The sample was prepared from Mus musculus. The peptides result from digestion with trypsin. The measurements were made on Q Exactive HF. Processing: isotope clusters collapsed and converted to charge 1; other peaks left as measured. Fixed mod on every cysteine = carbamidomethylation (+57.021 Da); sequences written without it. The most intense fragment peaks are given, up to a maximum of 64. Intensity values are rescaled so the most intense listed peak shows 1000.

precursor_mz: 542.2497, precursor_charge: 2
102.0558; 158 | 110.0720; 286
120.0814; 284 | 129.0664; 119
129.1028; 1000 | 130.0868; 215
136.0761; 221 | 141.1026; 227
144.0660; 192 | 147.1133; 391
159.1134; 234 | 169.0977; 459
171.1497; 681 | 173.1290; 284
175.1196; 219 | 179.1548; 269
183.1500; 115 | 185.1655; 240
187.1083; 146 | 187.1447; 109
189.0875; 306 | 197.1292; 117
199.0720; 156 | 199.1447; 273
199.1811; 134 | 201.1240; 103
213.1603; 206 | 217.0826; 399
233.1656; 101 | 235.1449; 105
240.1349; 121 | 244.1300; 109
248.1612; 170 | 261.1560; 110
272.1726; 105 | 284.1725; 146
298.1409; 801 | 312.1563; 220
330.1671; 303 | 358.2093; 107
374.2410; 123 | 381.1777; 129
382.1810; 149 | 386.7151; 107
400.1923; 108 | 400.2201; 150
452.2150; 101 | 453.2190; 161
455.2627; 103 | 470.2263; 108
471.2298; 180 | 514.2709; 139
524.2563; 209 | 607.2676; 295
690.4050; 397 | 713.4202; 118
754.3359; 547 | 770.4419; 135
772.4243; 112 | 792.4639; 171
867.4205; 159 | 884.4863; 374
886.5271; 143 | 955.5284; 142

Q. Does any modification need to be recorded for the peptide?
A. Negative.

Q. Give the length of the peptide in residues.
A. Number of residues: 8.

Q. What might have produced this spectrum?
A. DTLFCYHK, 99%

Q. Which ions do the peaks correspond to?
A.
- imm H, 110.0720
- imm F, 120.0814
- y1-H2O, 129.1028
- y1-NH3, 130.0868
- imm Y, 136.0761
- y1, 147.1133
- a2, 189.0875
- b2-H2O, 199.0720
- b2, 217.0826
- y2, 284.1725
- b3-H2O, 312.1563
- b3, 330.1671
- y4, 607.2676
- y5, 754.3359
- y6, 867.4205